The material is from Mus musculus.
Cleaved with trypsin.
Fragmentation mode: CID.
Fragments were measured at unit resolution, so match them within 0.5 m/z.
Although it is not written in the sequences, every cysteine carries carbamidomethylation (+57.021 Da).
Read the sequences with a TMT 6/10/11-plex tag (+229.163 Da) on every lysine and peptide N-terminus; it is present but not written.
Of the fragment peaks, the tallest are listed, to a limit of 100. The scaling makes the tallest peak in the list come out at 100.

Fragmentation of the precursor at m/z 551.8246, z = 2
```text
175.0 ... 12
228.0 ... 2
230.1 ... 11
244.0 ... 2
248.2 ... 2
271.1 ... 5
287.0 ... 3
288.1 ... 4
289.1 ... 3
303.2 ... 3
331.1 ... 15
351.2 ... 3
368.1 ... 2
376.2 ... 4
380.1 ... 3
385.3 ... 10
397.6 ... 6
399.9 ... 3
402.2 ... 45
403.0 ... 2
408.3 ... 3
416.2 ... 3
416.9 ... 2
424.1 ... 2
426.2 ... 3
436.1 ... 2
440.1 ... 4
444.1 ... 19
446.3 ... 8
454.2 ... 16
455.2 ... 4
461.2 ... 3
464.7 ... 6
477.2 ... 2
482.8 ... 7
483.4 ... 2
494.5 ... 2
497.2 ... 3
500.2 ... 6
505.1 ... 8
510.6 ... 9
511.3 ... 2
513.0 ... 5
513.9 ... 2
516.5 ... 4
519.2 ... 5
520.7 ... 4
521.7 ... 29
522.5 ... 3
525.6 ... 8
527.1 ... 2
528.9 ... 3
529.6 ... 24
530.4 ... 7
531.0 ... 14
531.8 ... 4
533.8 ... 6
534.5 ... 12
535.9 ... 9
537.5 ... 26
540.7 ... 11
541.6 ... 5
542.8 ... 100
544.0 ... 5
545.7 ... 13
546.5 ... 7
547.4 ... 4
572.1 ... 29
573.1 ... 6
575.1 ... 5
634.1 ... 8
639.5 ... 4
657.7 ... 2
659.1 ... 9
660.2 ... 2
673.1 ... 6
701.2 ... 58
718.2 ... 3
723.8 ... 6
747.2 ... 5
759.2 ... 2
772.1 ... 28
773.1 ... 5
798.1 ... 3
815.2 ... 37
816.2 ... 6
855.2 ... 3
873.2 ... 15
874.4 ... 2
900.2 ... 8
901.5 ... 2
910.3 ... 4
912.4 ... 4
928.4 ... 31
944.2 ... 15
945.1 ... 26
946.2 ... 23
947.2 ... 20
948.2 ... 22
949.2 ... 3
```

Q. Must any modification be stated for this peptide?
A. Modifications to report: none.

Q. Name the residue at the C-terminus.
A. Arginine (R).

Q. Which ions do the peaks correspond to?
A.
175.0,y1 +R
288.1,y2 +L
402.2,y3 +N
531.0,y4 +E
659.1,y5 +Q
772.1,y6 +L
331.1,b1 +T
444.1,b2 +L
572.1,b3 +Q
701.2,b4 +E
815.2,b5 +N
928.4,b6 +L
426.2,b2-H2O
910.3,b6-H2O
416.2,a2
542.8,prec-H2O^2
403.0,y3 13C
573.1,b3 13C
660.2,y5 13C
773.1,y6 13C
816.2,b5 13C

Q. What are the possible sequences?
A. TLQENLR [confident]

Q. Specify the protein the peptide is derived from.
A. Rabenosyn-5 (Rbsn, Q80Y56), residues 483 to 489; it is shared, with other genes numbering 1.

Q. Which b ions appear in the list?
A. b1, b2, b3, b4, b5 and b6.

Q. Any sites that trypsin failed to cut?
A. Count: 0.